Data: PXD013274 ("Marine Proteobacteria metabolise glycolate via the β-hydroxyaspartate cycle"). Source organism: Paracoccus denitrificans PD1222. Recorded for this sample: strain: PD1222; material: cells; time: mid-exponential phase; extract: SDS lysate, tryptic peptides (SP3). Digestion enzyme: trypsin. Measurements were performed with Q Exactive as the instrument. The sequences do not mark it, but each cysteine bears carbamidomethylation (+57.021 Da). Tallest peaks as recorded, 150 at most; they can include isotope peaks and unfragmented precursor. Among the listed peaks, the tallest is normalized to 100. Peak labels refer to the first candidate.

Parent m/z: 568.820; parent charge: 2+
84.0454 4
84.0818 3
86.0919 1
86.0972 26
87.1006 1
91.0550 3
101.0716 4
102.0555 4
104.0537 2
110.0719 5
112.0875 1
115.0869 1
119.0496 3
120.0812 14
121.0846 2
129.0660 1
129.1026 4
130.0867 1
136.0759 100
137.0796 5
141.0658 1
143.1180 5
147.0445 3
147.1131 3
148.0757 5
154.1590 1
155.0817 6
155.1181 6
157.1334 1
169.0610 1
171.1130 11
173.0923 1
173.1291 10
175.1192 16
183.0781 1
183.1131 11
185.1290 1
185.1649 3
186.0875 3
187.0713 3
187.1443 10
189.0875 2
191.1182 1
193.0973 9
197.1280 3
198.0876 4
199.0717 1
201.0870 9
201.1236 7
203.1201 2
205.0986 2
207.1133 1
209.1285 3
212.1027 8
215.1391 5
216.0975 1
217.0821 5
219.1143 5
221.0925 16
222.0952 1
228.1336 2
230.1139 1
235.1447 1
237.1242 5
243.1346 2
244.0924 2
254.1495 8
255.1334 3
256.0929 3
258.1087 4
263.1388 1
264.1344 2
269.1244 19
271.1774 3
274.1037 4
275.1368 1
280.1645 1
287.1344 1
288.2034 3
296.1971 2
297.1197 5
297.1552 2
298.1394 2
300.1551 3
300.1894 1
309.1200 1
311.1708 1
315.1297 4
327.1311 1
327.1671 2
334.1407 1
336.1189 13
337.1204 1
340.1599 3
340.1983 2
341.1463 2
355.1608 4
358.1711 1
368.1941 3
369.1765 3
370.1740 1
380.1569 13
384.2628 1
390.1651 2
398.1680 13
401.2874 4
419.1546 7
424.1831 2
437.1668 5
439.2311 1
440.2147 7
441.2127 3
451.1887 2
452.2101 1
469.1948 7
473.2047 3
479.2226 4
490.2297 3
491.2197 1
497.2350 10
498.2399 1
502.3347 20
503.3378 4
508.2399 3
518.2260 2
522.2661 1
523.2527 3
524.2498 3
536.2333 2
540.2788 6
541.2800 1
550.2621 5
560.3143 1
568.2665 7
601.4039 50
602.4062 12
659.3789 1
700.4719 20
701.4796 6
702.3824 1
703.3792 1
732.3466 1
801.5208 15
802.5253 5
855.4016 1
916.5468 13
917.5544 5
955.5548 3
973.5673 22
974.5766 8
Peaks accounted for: y1 +R 175.1192 | y2 +L 288.2034 | y3 +L 401.2874 | y4 +T 502.3347 | y5 +V 601.4039 | y6 +V 700.4719 | y7 +T 801.5208 | y8 +D 916.5468 | y9 +G 973.5673 | b2 +YG 221.0925 | b3 +D 336.1189 | b4 +T 437.1668 | b5 +V 536.2333 | y2-NH3 271.1774 | y3-NH3 384.2628 | y9-H2O 955.5548 | b4-H2O 419.1546 | b5-H2O 518.2260 | a2 193.0973 | a5 508.2399 | int. TV-CO 173.1291 | int. TV-H2O 183.1131 | int. TL-CO 187.1443 | int. DT-CO 189.0875 | int. TL-H2O 197.1280 | int. DT-H2O 199.0717 | int. TV 201.1236 | int. TL 215.1391 | int. DT 217.0821 | int. GDT-H2O 256.0929 | int. GDT 274.1037 | int. TVV 300.1894 | imm. L/I 86.0972 | imm. R-NH3 112.0875 | imm. Y 136.0759 | imm. L/I iso1 87.1006 | imm. Y iso1 137.0796 | b2 iso1 222.0952 | b3 iso1 337.1204 | y4 iso1 503.3378 | y5 iso1 602.4062 | y6 iso1 701.4796 | y7 iso1 802.5253 | y8 iso1 917.5544 | y9 iso1 974.5766
Peptide call: YGDTVVTLLR (confident)
PTMs: none
Chemical formula: C51H85N13O16
Theoretical neutral mass: 1135.6237 Da
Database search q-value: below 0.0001
Neutral mass: 1135.625 Da
Order not shown by the fragments: none